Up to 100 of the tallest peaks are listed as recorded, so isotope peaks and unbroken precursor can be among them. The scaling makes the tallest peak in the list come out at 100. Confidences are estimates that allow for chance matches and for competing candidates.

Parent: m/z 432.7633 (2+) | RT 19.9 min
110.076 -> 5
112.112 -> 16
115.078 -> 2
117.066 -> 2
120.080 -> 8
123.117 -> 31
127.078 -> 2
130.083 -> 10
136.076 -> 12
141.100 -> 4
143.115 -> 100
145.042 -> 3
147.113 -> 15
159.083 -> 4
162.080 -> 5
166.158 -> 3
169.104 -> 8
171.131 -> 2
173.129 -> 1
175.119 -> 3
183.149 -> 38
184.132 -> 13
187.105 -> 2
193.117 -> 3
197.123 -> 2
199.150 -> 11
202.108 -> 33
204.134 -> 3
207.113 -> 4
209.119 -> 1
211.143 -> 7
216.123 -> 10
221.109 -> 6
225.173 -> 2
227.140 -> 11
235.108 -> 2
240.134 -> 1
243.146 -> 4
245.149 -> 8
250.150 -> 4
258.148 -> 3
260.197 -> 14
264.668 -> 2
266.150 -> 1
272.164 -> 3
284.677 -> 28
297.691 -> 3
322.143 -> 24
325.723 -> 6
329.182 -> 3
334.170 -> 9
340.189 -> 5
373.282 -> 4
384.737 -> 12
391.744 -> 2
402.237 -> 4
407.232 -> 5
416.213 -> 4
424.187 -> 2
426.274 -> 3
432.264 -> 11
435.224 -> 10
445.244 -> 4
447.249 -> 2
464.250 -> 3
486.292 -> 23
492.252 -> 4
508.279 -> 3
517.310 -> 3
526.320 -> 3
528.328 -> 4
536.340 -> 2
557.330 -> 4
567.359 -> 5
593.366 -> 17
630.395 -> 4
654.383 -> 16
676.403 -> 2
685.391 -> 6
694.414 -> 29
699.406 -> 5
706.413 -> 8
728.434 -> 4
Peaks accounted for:
* 147.11 = y1
* 260.20 = y2
* 373.28 = y3
* 536.34 = y4
* 593.37 = y5
* 694.41 = y6
* 272.16 = b2
* 329.18 = b3
* 676.40 = y6-H2O
* 143.12 = a1
* 322.14 = int. TGY
* 435.22 = int. TGYI
* 136.08 = immonium Y
Plausible peptides: {"(cam)-ITGYIIK": "fairly confident"}
Modified residues: carbamidomethylation on the N-terminus | Molecular formula: C41H69N9O11 | Calculated monoisotopic mass: 863.5117 Da | Mass error: +0.5 ppm | Cleavages seen: 6 of 6 | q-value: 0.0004 | Measured neutral mass: 863.512 Da | Order not fixed by the main ion series: none

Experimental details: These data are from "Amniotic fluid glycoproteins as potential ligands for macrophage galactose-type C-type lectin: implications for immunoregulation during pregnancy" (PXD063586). Source species: Homo sapiens. Sample conditions: material: amniotic fluid. Cleavage enzyme: trypsin. Data acquired on Orbitrap Exploris 480.